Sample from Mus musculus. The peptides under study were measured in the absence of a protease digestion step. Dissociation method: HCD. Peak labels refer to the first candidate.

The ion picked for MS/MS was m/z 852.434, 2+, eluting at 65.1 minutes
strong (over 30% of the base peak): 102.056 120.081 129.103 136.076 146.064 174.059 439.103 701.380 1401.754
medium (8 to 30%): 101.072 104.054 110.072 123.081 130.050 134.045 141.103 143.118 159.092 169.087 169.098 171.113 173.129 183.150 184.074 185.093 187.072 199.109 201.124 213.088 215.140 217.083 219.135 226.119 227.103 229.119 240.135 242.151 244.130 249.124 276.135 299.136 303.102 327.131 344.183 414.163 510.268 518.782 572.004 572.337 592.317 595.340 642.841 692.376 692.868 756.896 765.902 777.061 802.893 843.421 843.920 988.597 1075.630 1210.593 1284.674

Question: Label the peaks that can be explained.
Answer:
101.07: imm(Q)
102.06: imm(E)
104.05: imm(M)
120.08: imm(F)
146.06: a1
174.06: b1
185.09: internal SP
199.11: internal EP-CO
201.12: y2-H2O
213.09: internal PD
219.14: y2
227.10: internal EP
242.15: internal IQ
249.12: internal FT
276.14: internal QF
299.14: internal NSP
303.10: b2
327.13: internal PDN
414.16: internal PDNS
595.34: y10 2+
692.38: y12-H2O 2+
692.87: y12-NH3 2+
701.38: y12 2+
756.90: y13-H2O 2+
765.90: y13 2+
843.42: p-H2O 2+
843.92: p-NH3 2+
988.60: y8
1075.63: y9
1210.59: b10
1401.75: y12

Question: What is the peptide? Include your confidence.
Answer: [+42.0106]-MEPDNSPRKIQFTV
Posterior probability: 0.99
Competing matches: nothing close

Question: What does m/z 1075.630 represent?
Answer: m/z 1075.630 represents y9, namely the last 9 residues (SPRKIQFTV), charge 1+.

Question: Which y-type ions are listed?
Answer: y2, y8, y9, y10, y12 and y13.